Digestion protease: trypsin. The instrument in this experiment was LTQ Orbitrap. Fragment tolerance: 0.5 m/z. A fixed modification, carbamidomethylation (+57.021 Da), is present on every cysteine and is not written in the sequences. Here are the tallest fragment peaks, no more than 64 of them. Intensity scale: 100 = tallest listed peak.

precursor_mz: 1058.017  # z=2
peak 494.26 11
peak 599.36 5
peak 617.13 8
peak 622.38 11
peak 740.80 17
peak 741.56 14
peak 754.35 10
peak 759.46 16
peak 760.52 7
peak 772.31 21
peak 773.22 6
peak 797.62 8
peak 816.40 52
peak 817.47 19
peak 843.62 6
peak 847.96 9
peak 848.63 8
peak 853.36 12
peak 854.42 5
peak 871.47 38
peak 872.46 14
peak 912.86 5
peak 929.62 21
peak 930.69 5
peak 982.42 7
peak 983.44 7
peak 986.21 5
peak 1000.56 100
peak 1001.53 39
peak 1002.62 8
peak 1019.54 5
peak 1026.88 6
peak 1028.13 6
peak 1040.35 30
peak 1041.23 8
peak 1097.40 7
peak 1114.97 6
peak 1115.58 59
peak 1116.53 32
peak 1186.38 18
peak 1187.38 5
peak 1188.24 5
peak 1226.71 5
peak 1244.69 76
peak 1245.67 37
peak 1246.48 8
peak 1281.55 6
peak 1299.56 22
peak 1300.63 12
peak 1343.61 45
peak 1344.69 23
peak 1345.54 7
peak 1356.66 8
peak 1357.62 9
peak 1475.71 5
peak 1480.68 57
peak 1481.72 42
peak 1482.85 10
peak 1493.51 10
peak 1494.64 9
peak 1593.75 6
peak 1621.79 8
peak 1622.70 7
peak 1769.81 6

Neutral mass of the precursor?
M = (m/z − 1.00728) × 2 = 2114.019 Da.

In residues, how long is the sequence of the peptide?
Length: 19 residues.

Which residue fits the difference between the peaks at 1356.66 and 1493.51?
Between the peaks lies a gap of 136.85, matching histidine (H), for which the residue mass is 137.06.

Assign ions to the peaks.
y4 494.26 | b6-H2O 617.13 | y5 622.38 | y13++ 740.80 | b7-H2O 754.35 | y6 759.46 | y6 isotope 760.52 | b7 772.31 | b7 isotope 773.22 | y14++ 797.62 | y7 816.40 | y7 isotope 817.47 | a8 843.62 | y15++ 847.96 | b8-H2O 853.36 | b8-H2O isotope 854.42 | b8 871.47 | b8 isotope 872.46 | y8 929.62 | y8 isotope 930.69 | y17++ 986.21 | y9 1000.56 | y9 isotope 1001.53 | y10 1115.58 | y10 isotope 1116.53 | b11 1186.38 | b11 isotope 1187.38 | y11-H2O 1226.71 | y11 1244.69 | y11 isotope 1245.67 | b12-H2O 1281.55 | b12 1299.56 | b12 isotope 1300.63 | y12 1343.61 | y12 isotope 1344.69 | b13 1356.66 | b14-H2O 1475.71 | y13 1480.68 | y13 isotope 1481.72 | b14 1493.51 | b14 isotope 1494.64 | b15 1621.79 | b15 isotope 1622.70

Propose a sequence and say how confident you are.
GSFETIHVEDALGHQFATR
ID confidence: confident

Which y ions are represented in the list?
y4, y5, y6, y7, y8, y9, y10, y11, y12, y13, y14, y15 and y17.

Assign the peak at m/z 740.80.
The ion at m/z 740.80 is y13++, corresponding to the last 13 residues (HVEDALGHQFATR), charge 2+.

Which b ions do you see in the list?
b7, b8, b11, b12, b13, b14 and b15.